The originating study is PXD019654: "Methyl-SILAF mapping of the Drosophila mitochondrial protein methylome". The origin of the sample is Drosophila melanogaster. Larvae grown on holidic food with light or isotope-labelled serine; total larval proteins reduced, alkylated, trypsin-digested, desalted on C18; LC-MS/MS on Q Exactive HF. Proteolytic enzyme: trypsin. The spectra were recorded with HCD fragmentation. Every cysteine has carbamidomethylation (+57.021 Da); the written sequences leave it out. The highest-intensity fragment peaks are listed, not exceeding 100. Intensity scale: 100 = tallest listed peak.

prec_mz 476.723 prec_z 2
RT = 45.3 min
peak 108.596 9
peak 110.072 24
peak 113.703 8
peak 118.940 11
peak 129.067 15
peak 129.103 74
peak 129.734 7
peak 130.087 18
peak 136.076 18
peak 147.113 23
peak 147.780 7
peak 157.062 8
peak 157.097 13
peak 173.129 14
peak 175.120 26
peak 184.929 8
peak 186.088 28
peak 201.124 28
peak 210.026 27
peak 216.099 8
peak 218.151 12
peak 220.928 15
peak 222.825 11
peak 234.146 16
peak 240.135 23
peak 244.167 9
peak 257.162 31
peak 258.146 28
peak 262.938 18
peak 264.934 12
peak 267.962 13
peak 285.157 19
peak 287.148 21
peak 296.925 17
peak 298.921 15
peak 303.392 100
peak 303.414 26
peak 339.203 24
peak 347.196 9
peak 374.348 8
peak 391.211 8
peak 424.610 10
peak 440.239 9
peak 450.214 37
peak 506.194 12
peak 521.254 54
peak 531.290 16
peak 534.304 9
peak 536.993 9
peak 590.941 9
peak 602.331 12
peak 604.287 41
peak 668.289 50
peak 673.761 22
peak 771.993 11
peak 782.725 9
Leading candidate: AGGVM[Oxidation]AGMSR (0.99)
Modifications: oxidation on M5; Monoisotopic mass: 951.4266 Da; Share of listed intensity explained: 27%; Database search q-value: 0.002; Species: Drosophila melanogaster; Order not shown by the fragments: A1-G2, G7-S9
Peaks accounted for: {"175.120": "y1", "450.214": "y4", "521.254": "y5", "668.289": "y6", "129.067": "b2", "186.088": "b3", "285.157": "b4", "604.287": "y6-CH4SO", "257.162": "a4"}